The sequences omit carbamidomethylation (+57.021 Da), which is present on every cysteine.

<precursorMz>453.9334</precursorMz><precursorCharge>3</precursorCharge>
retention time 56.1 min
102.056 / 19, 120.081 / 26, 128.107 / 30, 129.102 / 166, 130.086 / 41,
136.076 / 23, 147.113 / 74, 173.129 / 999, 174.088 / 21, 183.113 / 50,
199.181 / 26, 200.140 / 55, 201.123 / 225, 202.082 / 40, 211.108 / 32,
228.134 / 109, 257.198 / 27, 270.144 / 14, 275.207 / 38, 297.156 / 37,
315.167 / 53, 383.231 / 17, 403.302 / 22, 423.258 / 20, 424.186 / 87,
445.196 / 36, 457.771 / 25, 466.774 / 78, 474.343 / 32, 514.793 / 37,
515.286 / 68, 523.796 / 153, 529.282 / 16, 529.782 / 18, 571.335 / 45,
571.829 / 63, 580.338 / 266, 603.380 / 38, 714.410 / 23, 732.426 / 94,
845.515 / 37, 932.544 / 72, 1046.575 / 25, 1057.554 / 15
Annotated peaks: 147.113 (y1+ +K), 275.207 (y2+ +K), 403.302 (y3+ +K), 474.343 (y4+ +A), 603.380 (y5+ +E), 732.426 (y6+ +E), 845.515 (y7+ +L), 423.258 (y7++), 932.544 (y8+ +S), 466.774 (y8++), 1046.575 (y9+ +N), 523.796 (y9++), 580.338 (y10++ +L), 201.123 (b2+ +SL), 515.286 (b5+ +LNS), 129.102 (y1-H2O+), 130.086 (y1-NH3+), 257.198 (y2-H2O+), 714.410 (y6-H2O+), 457.771 (y8-H2O++), 514.793 (y9-H2O++), 571.335 (y10-H2O++), 571.829 (y10-NH3++), 183.113 (b2-H2O+), 173.129 (a2+), 174.088 (NS-CO internal), 200.140 (AK internal), 202.082 (NS internal), 228.134 (LN internal), 297.156 (LNS-H2O internal), 315.167 (LNS internal), 102.056 (imm. E)
Top candidate: SLLNSLEEAKKK
Probability: 0.99
Other candidates: none found
Mass error: +1.1 ppm; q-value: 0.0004; Protein: Clusterin (Clu, Q06890); Location: 68-79; Species: Mus musculus; Precursor neutral mass: 1358.778 Da

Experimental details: Origin (species): Mus musculus. 5 µL CSF denatured in urea/thiourea, reduced with DTT, alkylated with IAA, digested with LysC and trypsin, desalted on C18 StageTips; label-free 270 min nanoLC on 50 cm PepMap C18, Q Exactive top-10 DDA, two technical replicates. Conditions of this sample: material: cerebrospinal fluid; time: adult. Protein cleavage by trypsin. Measured on Q Exactive (HCD).